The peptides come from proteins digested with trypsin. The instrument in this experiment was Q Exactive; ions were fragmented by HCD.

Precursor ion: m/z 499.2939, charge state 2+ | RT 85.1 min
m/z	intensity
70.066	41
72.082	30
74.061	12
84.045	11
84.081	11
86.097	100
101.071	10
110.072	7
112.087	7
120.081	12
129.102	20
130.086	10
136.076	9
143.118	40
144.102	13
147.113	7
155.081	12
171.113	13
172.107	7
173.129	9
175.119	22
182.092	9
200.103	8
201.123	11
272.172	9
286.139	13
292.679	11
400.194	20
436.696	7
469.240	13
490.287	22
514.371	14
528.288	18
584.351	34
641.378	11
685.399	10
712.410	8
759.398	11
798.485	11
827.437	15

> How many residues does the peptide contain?
It contains 9 residues.

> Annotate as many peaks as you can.
m/z 175.119: y(1)
m/z 584.351: y(5)
m/z 292.679: y(5)²⁺
m/z 685.399: y(6)
m/z 798.485: y(7)
m/z 200.103: b(2)
m/z 182.092: b(2)-H2O
m/z 101.071: a(1)
m/z 172.107: a(2)
m/z 490.287: precursor-H2O²⁺
m/z 70.066: immonium P
m/z 74.061: immonium T
m/z 84.045: immonium Q-NH3
m/z 86.097: immonium L/I
m/z 112.087: immonium R-NH3

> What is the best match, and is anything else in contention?
  QALTPQLAR [secure]

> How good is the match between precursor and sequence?
Calculated m/z 499.2931 implies an error of +1.6 ppm.

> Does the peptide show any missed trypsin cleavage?
None.

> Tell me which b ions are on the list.
b2.

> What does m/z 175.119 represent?
At m/z 175.119: y(1), corresponding to the last residue (R), charge 1+.